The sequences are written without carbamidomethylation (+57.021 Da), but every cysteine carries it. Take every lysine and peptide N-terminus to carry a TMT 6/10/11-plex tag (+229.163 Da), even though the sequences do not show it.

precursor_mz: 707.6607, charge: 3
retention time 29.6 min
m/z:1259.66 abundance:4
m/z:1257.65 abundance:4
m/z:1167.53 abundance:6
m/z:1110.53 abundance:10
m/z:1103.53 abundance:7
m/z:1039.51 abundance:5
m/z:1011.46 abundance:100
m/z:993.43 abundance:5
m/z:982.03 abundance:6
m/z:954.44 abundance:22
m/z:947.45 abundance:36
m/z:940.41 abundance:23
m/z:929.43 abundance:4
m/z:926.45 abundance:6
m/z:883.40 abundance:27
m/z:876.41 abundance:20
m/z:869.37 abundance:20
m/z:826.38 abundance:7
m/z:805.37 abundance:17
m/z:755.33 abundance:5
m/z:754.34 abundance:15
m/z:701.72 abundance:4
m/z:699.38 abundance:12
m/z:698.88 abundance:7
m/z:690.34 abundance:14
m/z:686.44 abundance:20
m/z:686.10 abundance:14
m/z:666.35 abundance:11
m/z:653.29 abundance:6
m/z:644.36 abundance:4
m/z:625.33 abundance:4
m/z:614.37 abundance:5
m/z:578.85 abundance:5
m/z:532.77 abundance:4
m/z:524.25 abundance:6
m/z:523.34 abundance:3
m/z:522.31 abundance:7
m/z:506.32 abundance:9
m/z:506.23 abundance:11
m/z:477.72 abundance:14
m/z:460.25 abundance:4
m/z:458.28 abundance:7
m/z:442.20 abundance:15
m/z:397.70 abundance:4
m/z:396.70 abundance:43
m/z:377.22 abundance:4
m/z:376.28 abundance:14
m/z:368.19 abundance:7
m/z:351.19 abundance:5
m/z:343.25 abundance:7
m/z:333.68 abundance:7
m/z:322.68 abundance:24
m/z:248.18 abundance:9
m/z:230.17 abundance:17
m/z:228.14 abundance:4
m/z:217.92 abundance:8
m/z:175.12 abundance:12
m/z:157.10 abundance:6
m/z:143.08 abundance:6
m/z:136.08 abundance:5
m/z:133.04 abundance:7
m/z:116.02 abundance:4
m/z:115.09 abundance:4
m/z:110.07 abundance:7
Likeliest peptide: IYCCGAGVAADTEM(ox)TTR
Probability: 99%
Other possibilities: none in contention
Molecular formula: C83[13C]4H142N23[15N]O31S3; Monoisotopic mass: 2119.9540 Da; Intensity explained: 59%
Interpreted peaks: 115.09 -> int AA-CO, 133.04 -> C(cam) immonium, 136.08 -> Y immonium, 143.08 -> int AA, 157.10 -> int GV, 175.12 -> y1, 228.14 -> int AGV, 230.17 -> tag ion, 343.25 -> b1, 377.22 -> y3, 460.25 -> y4-CH4SO, 506.32 -> b2, 524.25 -> y4, 653.29 -> y5, 666.35 -> b3, 690.34 -> y6-CH4SO, 754.34 -> y6, 805.37 -> y7-CH4SO, 826.38 -> b4, 869.37 -> y7, 876.41 -> y8-CH4SO, 883.40 -> b5, 926.45 -> a6, 940.41 -> y8, 947.45 -> y9-CH4SO, 954.44 -> b6, 1011.46 -> b7, 1103.53 -> y11-CH4SO, 1110.53 -> b8, 1167.53 -> y11

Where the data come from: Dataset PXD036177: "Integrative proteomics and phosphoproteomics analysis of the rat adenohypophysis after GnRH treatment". Origin (species): Rattus norvegicus. Conditions of this sample: material: adenohypophysis; multiplexed conditions: negative control and GnRH (gonadorelin) treated. enzyme=trypsin. Acquisition: HCD on Q Exactive HF.